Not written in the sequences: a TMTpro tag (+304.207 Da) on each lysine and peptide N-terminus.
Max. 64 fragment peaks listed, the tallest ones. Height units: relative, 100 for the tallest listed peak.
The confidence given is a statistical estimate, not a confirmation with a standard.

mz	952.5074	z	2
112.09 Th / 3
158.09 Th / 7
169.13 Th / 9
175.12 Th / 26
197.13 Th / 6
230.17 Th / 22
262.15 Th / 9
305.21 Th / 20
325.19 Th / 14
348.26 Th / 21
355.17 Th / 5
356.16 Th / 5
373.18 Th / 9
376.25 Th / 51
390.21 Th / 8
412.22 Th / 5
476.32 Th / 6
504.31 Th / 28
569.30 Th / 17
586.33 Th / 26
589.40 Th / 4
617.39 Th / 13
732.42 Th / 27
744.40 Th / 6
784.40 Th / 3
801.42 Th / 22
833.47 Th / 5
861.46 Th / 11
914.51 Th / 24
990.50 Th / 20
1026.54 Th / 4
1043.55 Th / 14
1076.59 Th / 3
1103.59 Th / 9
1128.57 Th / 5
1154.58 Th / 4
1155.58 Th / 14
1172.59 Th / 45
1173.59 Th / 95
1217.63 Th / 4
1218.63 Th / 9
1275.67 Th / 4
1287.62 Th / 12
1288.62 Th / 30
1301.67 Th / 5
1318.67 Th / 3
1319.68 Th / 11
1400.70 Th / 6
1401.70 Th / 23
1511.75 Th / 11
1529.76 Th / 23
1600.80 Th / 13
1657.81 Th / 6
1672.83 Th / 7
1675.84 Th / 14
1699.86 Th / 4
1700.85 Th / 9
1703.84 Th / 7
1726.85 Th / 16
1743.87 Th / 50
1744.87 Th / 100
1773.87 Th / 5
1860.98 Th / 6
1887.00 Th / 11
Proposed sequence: AQLDEELGGTPVQSR (near certain)
Calculated mass: 1902.9972 Da; Taxon: Mus musculus
Annotation: imm(R-NH3) = 112.09, y1-NH3 = 158.09, int(PV-CO) = 169.13, y1 = 175.12, int(PV) = 197.13, y2 = 262.15, tag ion = 305.21, int(PVQ) = 325.19, a1 = 348.26, y3-NH3 = 373.18, b1 = 376.25, y3 = 390.21, int(PVQS) = 412.22, a2 = 476.32, b2 = 504.31, y5-NH3 = 569.30, y5 = 586.33, a3 = 589.40, b3 = 617.39, b4 = 732.42, y7 = 744.40, y8-NH3 = 784.40, y8 = 801.42, a5 = 833.47, b5 = 861.46, y9 = 914.51, b6 = 990.50, y10 = 1043.55, b7 = 1103.59, y11-H2O = 1154.58, y11 = 1172.59, b9 = 1217.63, y12 = 1287.62, b10 = 1318.67, y13 = 1400.70

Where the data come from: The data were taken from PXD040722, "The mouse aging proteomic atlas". Taxonomy: Mus musculus. Experimental condition: strain: C57BL/6J; genotype: wild type; mixed in run: ages 6, 15, 24 and 30 months. Enzyme: trypsin. Measured on Orbitrap Fusion Lumos.